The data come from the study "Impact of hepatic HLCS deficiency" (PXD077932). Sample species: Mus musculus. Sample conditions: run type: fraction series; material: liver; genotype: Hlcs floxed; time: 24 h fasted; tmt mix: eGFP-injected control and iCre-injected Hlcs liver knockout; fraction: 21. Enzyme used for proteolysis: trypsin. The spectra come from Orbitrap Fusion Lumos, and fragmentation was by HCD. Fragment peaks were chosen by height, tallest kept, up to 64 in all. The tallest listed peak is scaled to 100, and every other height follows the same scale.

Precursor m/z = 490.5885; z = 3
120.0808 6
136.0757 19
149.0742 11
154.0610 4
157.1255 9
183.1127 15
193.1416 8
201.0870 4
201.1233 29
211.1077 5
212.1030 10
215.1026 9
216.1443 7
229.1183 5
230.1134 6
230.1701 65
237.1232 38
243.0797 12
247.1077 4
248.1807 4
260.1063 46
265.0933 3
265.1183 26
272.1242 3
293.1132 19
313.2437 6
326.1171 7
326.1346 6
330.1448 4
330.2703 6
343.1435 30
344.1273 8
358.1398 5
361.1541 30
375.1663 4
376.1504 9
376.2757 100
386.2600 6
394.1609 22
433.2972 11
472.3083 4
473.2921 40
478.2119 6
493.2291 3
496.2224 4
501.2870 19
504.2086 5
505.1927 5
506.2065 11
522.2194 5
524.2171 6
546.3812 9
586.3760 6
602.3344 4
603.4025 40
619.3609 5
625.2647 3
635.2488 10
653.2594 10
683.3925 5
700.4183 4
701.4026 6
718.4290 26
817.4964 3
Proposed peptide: MQTYEVDLNK(tmt)
ID confidence: very high
PTMs: a TMT 6/10/11-plex tag on K10; Elemental formula: C61[13C]4H105N14[15N]O21S; Theoretical neutral mass: 1468.7435 Da; Precursor error: +0.1 ppm; Matched intensity: 78%; Cleavages seen: 7 of 9; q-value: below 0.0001; Neutral mass: 1468.744 Da; Residues the ladder does not order: M1-Q2, L8-N9
Fragment matches: 136.0757 -> imm. Y, 201.1233 -> int. EV-CO, 211.1077 -> int. EV-H2O, 212.1030 -> int. QT-H2O, 215.1026 -> int. VD, 229.1183 -> int. EV, 230.1134 -> int. QT, 230.1701 -> cleaved tag, 237.1232 -> int. TY-CO, 243.0797 -> b(2)-NH3, 247.1077 -> int. TY-H2O, 260.1063 -> b(2), 265.1183 -> int. TY, 293.1132 -> int. YE, 343.1435 -> b(3)-H2O, 344.1273 -> b(3)-NH3, 361.1541 -> b(3), 376.1504 -> int. TYE-H2O, 376.2757 -> y(1), 394.1609 -> int. TYE, 472.3083 -> y(2)-H2O, 473.2921 -> y(2)-NH3, 493.2291 -> int. TYEV, 496.2224 -> a(4), 506.2065 -> b(4)-H2O, 522.2194 -> int. QTYE, 524.2171 -> b(4), 586.3760 -> y(3)-NH3, 603.4025 -> y(3), 625.2647 -> a(5), 635.2488 -> b(5)-H2O, 653.2594 -> b(5), 700.4183 -> y(4)-H2O, 701.4026 -> y(4)-NH3, 718.4290 -> y(4), 817.4964 -> y(5)